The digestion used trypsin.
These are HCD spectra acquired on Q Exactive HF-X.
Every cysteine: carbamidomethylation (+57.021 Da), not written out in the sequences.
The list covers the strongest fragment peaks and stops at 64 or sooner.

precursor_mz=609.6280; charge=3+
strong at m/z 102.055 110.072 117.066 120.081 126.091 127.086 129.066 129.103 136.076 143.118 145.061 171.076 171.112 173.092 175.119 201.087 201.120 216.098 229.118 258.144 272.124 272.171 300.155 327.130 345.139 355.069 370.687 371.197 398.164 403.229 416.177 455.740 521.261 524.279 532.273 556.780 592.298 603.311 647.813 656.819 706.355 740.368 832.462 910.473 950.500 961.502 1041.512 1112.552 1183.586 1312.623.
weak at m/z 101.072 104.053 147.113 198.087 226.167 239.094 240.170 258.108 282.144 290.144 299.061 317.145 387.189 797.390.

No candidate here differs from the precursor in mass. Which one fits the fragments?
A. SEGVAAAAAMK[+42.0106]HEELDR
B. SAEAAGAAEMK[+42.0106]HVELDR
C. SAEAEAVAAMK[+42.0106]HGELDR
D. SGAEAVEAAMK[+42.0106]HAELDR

SGAEAVEAAMK[+42.0106]HAELDR (D).

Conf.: firm, 99%
Assignments: 126.091 is immonium K(ac)-NH3; 145.061 is b2; 740.368 is y6; 216.098 is b3; 201.087 is internal-AE; 175.119 is y1; 603.311 is y5; 143.118 is immonium K(ac); 656.819 is y11 2+; 592.298 is y10 2+; 910.473 is y7; 706.355 is y12 2+; 272.124 is internal-AEA; 647.813 is y11-H2O 2+; 1041.512 is y8; 300.155 is internal-EAV; 556.780 is y9 2+; 1112.552 is y9; 171.112 is internal-AV; 110.072 is immonium H; 173.092 is internal-AE-CO; 102.055 is immonium E; 521.261 is y8 2+; 345.139 is b4; 532.273 is y4; 327.130 is b4-H2O; 416.177 is b5; 229.118 is internal-VE; 455.740 is y7 2+; 117.066 is a2; 1183.586 is y10; 403.229 is y3; 129.066 is internal-GA; 370.687 is y6 2+; 1312.623 is y11; 398.164 is b5-H2O; 258.108 is internal-GAE; 317.145 is a4; 104.053 is immonium M; 198.087 is b3-H2O; 282.144 is internal-EAV-H2O; 290.144 is y2; 797.390 is y14-H2O 2+; 101.072 is internal-GA-CO